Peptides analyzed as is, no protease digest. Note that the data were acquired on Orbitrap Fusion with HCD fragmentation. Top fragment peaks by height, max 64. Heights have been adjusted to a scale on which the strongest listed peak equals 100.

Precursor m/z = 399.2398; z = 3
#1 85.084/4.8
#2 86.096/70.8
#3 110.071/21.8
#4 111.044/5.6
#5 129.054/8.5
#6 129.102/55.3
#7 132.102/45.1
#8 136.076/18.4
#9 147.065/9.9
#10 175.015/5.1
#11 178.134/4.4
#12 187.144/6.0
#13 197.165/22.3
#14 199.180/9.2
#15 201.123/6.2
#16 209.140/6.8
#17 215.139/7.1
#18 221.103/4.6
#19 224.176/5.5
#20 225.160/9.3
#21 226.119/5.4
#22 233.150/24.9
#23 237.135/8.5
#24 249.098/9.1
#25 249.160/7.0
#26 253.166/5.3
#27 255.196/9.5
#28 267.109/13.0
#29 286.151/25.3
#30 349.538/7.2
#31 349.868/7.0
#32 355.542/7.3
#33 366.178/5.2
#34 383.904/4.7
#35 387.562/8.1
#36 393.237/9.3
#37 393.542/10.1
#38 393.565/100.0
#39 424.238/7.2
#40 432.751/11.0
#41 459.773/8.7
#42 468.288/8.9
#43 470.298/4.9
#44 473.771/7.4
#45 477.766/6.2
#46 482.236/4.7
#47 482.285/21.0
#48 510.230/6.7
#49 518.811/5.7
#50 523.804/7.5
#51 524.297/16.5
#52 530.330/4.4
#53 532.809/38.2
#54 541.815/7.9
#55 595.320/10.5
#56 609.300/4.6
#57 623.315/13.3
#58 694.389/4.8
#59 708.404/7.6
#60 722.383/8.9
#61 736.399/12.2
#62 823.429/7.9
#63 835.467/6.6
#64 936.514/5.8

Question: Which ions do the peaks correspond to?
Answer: 132.102 = y1; 233.150 = y2; 477.766 = y8^2; 470.298 = b4; 432.751 = b7^2; 482.285 = b8^2; 532.809 = b9^2; 215.139 = y2-H2O; 708.404 = y6-H2O; 823.429 = y7-H2O; 936.514 = y8-H2O; 224.176 = b2-H2O; 225.160 = b2-NH3; 424.238 = b7-NH3^2; 473.771 = b8-NH3^2; 523.804 = b9-H2O^2; 524.297 = b9-NH3^2; 393.237 = p-H2O^3; 393.565 = p-NH3^3; 201.123 = internal VT; 209.140 = internal HV-CO; 237.135 = internal HV; 249.098 = internal EH-H2O; 267.109 = internal EH; 366.178 = internal EHV; 510.230 = internal DKEH; 86.096 = imm. L/I; 110.071 = imm. H

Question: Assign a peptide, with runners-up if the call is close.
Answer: {"KLLDKEHVTL": 0.99}